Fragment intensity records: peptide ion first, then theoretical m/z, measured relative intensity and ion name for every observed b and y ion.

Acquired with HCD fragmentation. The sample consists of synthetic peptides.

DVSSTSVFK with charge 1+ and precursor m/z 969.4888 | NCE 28
147.11 <15> y1
215.10 <19> b2
294.18 <90> y2
302.13 <24> b3
389.17 <19> b4
393.25 <64> y3
480.28 <100> y4
490.21 <22> b5
577.25 <58> b6
581.33 <48> y5
668.36 <46> y6
676.31 <27> b7
755.39 <71> y7
823.38 <15> b8
854.46 <45> y8

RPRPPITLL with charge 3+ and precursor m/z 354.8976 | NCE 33
132.10 <80> y1
205.63 <3> b3++
245.19 <3> y2
254.16 <20> b2
302.69 <12> b5++
346.23 <5> y3
359.23 <33> b6++
409.75 <100> b7++
410.26 <48> b3
466.30 <10> b8++
604.37 <2> b5
717.45 <4> b6
818.50 <6> b7

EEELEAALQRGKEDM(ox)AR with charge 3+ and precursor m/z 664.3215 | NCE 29
175.12 <1> y1
259.09 <15> b2
388.14 <12> b3
393.19 <3> y3
489.74 <5> y8++
501.22 <2> b4
553.77 <16> y9++
610.31 <22> y10++
645.83 <41> y11++
681.35 <98> y12++
745.87 <100> y13++
802.41 <59> y14++
866.94 <75> y15++
931.46 <5> y16++

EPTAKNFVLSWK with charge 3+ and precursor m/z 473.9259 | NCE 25
147.11 <3> y1
267.16 <7> y4++
316.69 <2> y5++
333.19 <9> y2
420.22 <23> y3
511.30 <3> y8++
533.31 <100> y4
546.81 <4> y9++
597.34 <8> y10++
632.38 <14> y5
779.45 <2> y6

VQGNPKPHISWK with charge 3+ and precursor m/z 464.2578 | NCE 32
147.11 <20> y1
228.13 <19> b2
285.16 <3> b3
333.19 <13> y2
384.21 <12> y6++
399.20 <3> b4
420.22 <26> y3
496.79 <32> y8++
533.31 <17> y4
553.81 <6> y9++
582.32 <41> y10++
646.35 <23> y11++
670.37 <9> y5
767.42 <100> y6
895.51 <5> y7
992.57 <19> y8

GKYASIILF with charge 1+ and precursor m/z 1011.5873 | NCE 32
186.12 <32> b2
349.19 <20> b3
420.22 <42> b4
507.26 <33> b5
620.34 <91> b6
733.42 <100> b7
846.51 <42> b8

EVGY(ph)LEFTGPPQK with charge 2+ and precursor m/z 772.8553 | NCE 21
147.11 <8> y1
229.12 <20> b2
469.28 <57> y4
526.30 <81> y5
529.17 <19> b4
627.35 <51> y6
630.29 <8> y10++
642.25 <19> b5
658.80 <90> y11++
708.33 <5> y12++
771.30 <26> b6
774.41 <100> y7
903.46 <63> y8
918.36 <10> b7
1016.54 <64> y9
1019.41 <11> b8
1076.43 <9> b9
1316.59 <51> y11

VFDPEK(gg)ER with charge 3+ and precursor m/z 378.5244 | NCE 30
175.12 <15> y1
247.14 <7> b2
304.16 <18> y2
362.17 <10> b3
386.70 <100> y5++
415.71 <4> b6++
444.21 <2> y6++
459.22 <1> b4
546.30 <38> y3
675.34 <41> y4
772.39 <50> y5
830.40 <3> b6
887.42 <4> y6

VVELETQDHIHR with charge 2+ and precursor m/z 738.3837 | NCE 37
175.12 <48> y1
199.14 <91> b2
312.18 <41> y2
328.19 <46> b3
425.26 <21> y3
441.27 <6> b4
453.73 <10> y7++
518.25 <4> y8++
562.32 <100> y4
574.79 <11> y9++
639.32 <9> y10++
677.35 <28> y5
688.85 <5> y11++
805.41 <23> y6
906.45 <69> y7
1035.50 <57> y8
1148.58 <40> y9
1277.62 <42> y10

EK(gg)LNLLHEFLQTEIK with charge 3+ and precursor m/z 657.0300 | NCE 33
147.11 <82> y1
243.14 <6> b3++
260.20 <93> y2
366.22 <3> y6++
372.19 <26> b2
389.24 <19> y3
481.77 <5> b7++
485.27 <15> b3
490.29 <37> y4
504.27 <3> y8++
546.30 <3> b8++
572.80 <98> y9++
599.31 <8> b4
618.35 <38> y5
619.83 <3> b9++
629.35 <31> y10++
676.37 <15> b10++
685.89 <21> y11++
712.40 <15> b5
731.43 <48> y6
740.40 <6> b11++
742.91 <64> y12++
799.45 <100> y13++
825.48 <14> b6
878.50 <79> y7
920.52 <16> y14++
1007.54 <82> y8
1144.60 <63> y9
1257.68 <11> y10